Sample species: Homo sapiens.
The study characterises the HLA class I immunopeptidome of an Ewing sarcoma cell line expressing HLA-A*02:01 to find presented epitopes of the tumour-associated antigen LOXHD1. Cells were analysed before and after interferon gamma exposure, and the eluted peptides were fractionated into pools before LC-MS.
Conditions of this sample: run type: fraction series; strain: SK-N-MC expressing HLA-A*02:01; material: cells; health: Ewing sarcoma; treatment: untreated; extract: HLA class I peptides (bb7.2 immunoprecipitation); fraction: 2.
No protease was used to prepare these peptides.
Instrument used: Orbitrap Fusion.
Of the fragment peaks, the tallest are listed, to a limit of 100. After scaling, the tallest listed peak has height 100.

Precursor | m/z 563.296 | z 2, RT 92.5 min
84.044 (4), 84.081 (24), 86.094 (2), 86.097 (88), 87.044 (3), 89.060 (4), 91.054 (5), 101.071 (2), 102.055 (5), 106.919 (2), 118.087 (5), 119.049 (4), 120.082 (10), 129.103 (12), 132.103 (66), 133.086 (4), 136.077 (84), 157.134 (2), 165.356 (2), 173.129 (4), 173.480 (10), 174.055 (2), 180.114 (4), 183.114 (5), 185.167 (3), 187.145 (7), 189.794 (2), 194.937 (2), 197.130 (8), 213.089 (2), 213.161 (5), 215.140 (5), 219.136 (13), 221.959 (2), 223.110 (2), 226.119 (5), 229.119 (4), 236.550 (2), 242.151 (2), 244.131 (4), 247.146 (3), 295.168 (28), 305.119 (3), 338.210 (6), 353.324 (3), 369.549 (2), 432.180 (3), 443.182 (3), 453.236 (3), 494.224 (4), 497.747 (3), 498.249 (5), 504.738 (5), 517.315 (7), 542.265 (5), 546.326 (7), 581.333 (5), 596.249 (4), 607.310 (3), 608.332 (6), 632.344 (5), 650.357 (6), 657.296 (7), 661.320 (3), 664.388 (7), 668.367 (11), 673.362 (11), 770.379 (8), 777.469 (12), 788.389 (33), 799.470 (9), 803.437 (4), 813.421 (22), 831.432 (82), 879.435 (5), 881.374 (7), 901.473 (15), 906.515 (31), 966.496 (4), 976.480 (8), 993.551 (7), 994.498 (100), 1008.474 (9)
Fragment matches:
y1 +L 132.103
y2 +Y 295.168
y5 +KSY 673.362
y6 +D 788.389
y7 +L 901.473
b3 +[-17.0265]-QIL 338.210
b4 +D 453.236
b5 +K 581.333
b6 +S 668.367
b7 +Y 831.432
b8 +Y 994.498
b8^2+ 497.747
y6-H2O 770.379
b6-H2O 650.357
b7-H2O 813.421
b8-H2O 976.480
a1 84.044
a2 197.130
a7 803.437
a8 966.496
int. LD 229.119
int. DK 244.131
int. KSYY 542.265
imm K-NH3 84.081
imm L/I 86.097
imm Q 101.071
imm Y 136.077
Plausible peptides:
1. [-17.0265]-QILDKSYYL: 0.99
Mods: cyclisation to pyroglutamate on the N-terminus | Chemical formula: C54H80N10O16 | Matched intensity: 68% | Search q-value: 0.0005 | From protein: Intraflagellar transport protein 74 homolog (IFT74, Q96LB3) | Stretches of unproven order: Q1-I2